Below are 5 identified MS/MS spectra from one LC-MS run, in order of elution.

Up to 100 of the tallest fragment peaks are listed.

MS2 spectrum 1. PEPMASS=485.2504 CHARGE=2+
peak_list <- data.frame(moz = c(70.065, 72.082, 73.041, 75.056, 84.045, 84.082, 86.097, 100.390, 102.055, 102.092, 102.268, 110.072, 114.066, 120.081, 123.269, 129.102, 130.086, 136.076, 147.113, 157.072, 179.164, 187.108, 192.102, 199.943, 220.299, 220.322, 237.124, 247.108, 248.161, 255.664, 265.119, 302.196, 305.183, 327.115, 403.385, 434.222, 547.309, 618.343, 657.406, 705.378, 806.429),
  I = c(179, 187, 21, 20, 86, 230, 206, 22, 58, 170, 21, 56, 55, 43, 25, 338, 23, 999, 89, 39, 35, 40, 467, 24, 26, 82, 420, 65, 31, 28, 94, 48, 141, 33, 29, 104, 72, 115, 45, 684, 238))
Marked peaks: 147.113 y1 +K | 248.161 y2 +T | 305.183 y3 +G | 434.222 y4 +E | 547.309 y5 +I | 618.343 y6 +A | 705.378 y7 +S | 806.429 y8 +T | 265.119 b2 +YT | 129.102 y1-H2O | 130.086 y1-NH3 | 247.108 b2-H2O | 237.124 a2 | 84.045 immonium E-H2O | 84.082 immonium K-NH3 | 86.097 immonium L/I | 102.055 immonium E | 136.076 immonium Y
Sequence: YTSAIEGTK
Assignment confidence: 0.99
Next best: none close
Molecular formula: C42H68N10O16; Protein: Caldesmon (CALD1, Q05682)

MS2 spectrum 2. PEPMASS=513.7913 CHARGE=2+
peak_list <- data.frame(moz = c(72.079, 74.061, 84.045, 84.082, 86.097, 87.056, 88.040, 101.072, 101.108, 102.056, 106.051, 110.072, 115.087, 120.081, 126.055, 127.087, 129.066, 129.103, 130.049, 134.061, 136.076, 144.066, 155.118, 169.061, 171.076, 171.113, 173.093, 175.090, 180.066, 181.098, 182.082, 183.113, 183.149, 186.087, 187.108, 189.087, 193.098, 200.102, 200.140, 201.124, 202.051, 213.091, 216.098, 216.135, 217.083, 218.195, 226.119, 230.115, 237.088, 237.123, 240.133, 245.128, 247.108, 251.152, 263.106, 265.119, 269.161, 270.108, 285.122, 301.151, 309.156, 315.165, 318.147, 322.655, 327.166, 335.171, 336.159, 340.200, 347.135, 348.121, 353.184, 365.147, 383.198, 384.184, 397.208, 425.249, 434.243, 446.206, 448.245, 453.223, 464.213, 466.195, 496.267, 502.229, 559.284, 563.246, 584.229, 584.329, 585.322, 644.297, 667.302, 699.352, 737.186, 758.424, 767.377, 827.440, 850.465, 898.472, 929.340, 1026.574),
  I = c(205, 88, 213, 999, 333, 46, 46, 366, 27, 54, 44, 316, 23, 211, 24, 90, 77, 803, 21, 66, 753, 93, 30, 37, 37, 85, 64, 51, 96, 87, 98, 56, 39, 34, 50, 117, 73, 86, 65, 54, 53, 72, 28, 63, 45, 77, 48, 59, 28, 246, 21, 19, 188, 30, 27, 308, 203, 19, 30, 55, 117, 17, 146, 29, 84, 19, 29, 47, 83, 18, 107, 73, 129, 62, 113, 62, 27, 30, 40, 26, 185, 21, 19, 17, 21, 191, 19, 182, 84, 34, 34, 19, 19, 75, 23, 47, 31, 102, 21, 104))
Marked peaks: 269.161 y2 +HL | 340.200 y3 +A | 584.329 y5 +PF | 699.352 y6 +D | 827.440 y7 +K | 898.472 y8 +A | 200.140 b2 +KA | 758.424 b7 | 448.245 b8++ +H | 251.152 y2-H2O | 183.113 b2-NH3 | 425.249 b4-H2O | 101.108 a1 | 1026.574 p | 84.082 immonium K-NH3 | 86.097 immonium L/I | 88.040 immonium D | 110.072 immonium H | 120.081 immonium F
Sequence: KAKDPFAHL
Assignment confidence: 0.99
Next best: none close
Molecular formula: C48H75N13O12; Protein: Elongation factor 1-gamma (EEF1G, P26641)

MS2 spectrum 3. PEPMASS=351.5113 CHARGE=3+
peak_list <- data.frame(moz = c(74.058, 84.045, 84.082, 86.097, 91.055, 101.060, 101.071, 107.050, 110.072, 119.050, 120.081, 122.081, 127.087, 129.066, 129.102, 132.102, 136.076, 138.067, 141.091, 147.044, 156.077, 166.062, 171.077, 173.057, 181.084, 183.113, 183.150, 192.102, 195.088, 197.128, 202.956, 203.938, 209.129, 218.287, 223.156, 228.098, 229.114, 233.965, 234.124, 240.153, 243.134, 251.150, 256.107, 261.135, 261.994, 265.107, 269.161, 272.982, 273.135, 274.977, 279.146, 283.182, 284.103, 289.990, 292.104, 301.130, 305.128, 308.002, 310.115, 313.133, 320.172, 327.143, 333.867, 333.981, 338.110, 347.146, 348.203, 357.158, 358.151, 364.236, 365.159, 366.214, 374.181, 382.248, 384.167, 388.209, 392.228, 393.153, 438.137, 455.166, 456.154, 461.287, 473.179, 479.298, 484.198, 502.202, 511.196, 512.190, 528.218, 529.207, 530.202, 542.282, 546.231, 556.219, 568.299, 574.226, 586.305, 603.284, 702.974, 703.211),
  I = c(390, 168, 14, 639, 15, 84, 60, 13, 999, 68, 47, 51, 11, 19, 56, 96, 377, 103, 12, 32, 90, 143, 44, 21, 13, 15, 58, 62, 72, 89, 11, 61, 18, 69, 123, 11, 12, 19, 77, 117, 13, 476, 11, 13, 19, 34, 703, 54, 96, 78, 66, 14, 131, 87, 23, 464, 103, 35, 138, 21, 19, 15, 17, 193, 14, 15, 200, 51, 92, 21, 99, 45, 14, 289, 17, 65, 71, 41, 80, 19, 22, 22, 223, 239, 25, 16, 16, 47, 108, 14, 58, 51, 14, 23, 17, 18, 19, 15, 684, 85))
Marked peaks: 132.102 y1 +I | 269.161 y2 +H | 382.248 y3 +L | 479.298 y4 +P | 240.153 y4++ | 301.130 b2 +YH | 358.151 b3 +G | 473.179 b4 +D | 574.226 b5 +T | 251.150 y2-H2O | 364.236 y3-H2O | 461.287 y4-H2O | 455.166 b4-H2O | 556.219 b5-H2O | 273.135 a2 | 546.231 a5 | 173.057 GD internal | 195.088 HG internal | 310.115 HGD internal | 348.203 PLH internal | 86.097 immonium L/I | 110.072 immonium H | 136.076 immonium Y
Sequence: YHGDTPLHI
Assignment confidence: 0.99
Next best: none close
Molecular formula: C48H69N13O14; Protein: Histone-lysine N-methyltransferase EHMT2 (EHMT2, Q96KQ7)

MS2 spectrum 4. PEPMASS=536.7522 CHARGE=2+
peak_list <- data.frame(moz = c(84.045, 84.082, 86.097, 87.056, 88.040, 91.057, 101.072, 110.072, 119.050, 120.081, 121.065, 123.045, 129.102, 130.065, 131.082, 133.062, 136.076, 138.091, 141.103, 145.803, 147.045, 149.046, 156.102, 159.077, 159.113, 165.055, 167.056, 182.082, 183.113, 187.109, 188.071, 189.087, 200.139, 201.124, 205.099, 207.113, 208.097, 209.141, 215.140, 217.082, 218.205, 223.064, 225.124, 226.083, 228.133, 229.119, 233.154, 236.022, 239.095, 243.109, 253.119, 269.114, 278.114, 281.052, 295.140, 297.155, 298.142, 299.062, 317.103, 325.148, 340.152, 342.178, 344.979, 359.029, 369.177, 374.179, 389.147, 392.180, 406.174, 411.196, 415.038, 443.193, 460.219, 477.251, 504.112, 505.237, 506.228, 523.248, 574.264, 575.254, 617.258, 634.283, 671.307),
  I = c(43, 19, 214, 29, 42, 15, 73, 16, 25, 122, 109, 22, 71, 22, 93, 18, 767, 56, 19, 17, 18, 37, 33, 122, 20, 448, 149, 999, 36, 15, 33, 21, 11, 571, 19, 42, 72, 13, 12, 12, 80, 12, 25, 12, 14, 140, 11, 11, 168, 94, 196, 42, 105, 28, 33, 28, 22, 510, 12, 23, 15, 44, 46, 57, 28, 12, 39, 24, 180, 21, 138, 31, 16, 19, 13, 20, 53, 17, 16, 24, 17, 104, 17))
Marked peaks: 182.082 y1 +Y | 253.119 y2 +A | 340.152 y3 +S | 229.119 b2 +DI | 392.180 b3 +Y | 506.228 b4 +N | 634.283 b5 +Q | 617.258 b5-NH3 | 88.040 a1 | 201.124 a2 | 131.082 SA-CO internal | 159.077 SA internal | 159.113 VS-CO internal | 187.109 VS internal | 200.139 QV-CO internal | 228.133 QV internal | 243.109 NQ internal | 278.114 YN internal | 342.178 NQV internal | 406.174 YNQ internal | 84.045 immonium Q-NH3 | 86.097 immonium L/I | 87.056 immonium N | 101.072 immonium Q | 136.076 immonium Y
Sequence: DIYNQVSAY
Assignment confidence: 0.95
Next best: none close
Molecular formula: C48H69N11O17; Protein: WASH complex subunit 5 (WASHC5, Q12768)

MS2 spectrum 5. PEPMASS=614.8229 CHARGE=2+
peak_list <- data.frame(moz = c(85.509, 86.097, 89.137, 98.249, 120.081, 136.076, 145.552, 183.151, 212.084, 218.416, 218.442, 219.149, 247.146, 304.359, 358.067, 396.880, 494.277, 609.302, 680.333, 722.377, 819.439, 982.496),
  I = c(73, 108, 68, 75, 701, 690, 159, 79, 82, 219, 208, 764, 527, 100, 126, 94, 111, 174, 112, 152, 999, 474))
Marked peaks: 494.277 y4 | 609.302 y5 +D | 722.377 y6 +L | 819.439 y7 +P | 982.496 y8 +Y | 247.146 b2 +FV | 219.149 a2 | 86.097 immonium L/I | 120.081 immonium F | 136.076 immonium Y
Sequence: FVYPLDFART
Assignment confidence: 0.98
Next best: none close
Molecular formula: C60H85N13O15

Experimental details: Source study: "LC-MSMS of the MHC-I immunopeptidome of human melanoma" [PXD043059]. The specimen is from Homo sapiens. Sample details: extract: MHC class I immunoprecipitated peptides. Digestion protocol: none (no protease). The experiment used orbitrap as its mass spectrometer.